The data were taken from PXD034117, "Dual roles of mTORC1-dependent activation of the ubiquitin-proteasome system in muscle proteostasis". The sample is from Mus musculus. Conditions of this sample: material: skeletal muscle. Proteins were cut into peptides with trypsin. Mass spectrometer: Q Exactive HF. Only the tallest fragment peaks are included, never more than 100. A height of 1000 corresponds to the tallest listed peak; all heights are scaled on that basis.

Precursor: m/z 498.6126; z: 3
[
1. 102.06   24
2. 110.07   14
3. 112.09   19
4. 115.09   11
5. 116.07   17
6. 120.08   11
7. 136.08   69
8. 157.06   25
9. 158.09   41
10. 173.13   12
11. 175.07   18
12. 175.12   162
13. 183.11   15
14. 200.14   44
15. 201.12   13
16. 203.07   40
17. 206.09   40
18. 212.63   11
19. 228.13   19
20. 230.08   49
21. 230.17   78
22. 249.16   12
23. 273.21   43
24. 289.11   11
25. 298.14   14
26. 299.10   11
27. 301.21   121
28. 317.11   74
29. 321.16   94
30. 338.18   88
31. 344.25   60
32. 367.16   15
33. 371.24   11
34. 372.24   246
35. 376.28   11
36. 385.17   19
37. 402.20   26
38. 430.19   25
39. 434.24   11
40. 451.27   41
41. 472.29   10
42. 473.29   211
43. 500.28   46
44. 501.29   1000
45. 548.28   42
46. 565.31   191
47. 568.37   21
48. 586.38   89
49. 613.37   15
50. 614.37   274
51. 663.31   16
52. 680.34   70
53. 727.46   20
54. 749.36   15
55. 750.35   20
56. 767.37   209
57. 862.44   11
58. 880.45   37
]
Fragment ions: imm E = 102.06, imm R-NH3 = 112.09, imm Y = 136.08, y1-NH3 = 158.09, int. LS-CO = 173.13, int. SD-CO = 175.07, y1 = 175.12, int. LS-H2O = 183.11, int. NI-CO = 200.14, int. LS = 201.12, int. SD = 203.07, int. NI = 228.13, int. DN = 230.08, intact tag = 230.17, a1 = 273.21, int. SDN-H2O = 299.10, b1 = 301.21, int. SDN = 317.11, y2-NH3 = 321.16, y2 = 338.18, a2 = 344.25, b2 = 372.24, int. LSDN = 430.19, y3-NH3 = 434.24, y3 = 451.27, a3 = 473.29, b3 = 501.29, y4-NH3 = 548.28, y4 = 565.31, a4 = 586.38, b4 = 614.37, y5-NH3 = 663.31, y5 = 680.34, b5 = 727.46, y6-H2O = 749.36, y6-NH3 = 750.35, y6 = 767.37, y7-H2O = 862.44, y7 = 880.45
Putative peptide: [+229.1629]-AAEILSDNIYR - 0.99
Modified residues: a TMT 6/10/11-plex tag on the N-terminus
Elemental formula: C63[13C]4H109N16[15N]O21
Calculated monoisotopic mass: 1492.8088 Da
Error: +4.8 ppm
Intensity explained: 91%
Cleavages seen: 10 of 10
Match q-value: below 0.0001
Order not shown by the fragments: none